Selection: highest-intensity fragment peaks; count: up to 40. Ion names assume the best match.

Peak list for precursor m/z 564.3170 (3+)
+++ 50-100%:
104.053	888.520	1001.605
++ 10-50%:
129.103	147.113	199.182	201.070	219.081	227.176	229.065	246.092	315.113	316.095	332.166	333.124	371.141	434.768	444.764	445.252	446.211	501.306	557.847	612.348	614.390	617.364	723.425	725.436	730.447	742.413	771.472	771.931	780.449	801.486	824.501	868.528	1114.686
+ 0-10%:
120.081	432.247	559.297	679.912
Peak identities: y1 at 147.113; y4 at 432.247; y6 at 617.364; y7 at 730.447; y8 at 801.486; y9 at 888.520; y9++ at 444.764; y10 at 1001.605; y10++ at 501.306; y11 at 1114.686; y11++ at 557.847; y12++ at 614.390; y13++ at 679.912; y14++ at 723.425; y15++ at 780.449; b2 at 246.092; b3 at 333.124; y1-H2O at 129.103; y15-NH3++ at 771.931; b2-NH3 at 229.065; b3-H2O at 315.113; b3-NH3 at 316.095; int. LL-CO at 199.182; int. SM-H2O at 201.070; int. SM at 219.081; int. LL at 227.176; int. SML at 332.166; int. SMLL at 445.252; int. NSML at 446.211; imm M at 104.053
Candidates, best first:
  MNSMLLISALGKDAVK [very strong]
Molecular formula: C73H131N19O22S2
Calculated monoisotopic mass: 1689.9157 Da
Mass error: +7.9 ppm
From protein: Uridylate kinase (pyrH, Q6M086)
Organism: Methanococcus maripaludis
Precursor neutral mass: 1689.929 Da
Likely interfering peptide: RIGAVDLVPGDVVLLR, charge 3, m/z 564.68; its peaks: b6 at 612.348; b7 at 725.436; y7 at 771.472; b8 at 824.501; y8 at 868.528

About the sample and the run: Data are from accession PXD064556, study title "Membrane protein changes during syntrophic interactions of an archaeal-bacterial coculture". Species listed for the study: Nitratidesulfovibrio vulgaris str. Hildenborough and Methanococcus maripaludis S2. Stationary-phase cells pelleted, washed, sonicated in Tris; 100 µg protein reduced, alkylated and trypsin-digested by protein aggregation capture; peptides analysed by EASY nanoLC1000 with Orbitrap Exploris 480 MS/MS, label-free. Recorded for this sample: material: whole cells; medium: CCMA medium, anaerobic, 37 °C; time: stationary phase. Protein cleavage by trypsin. Spectra were recorded on Orbitrap Exploris 480 using HCD fragmentation.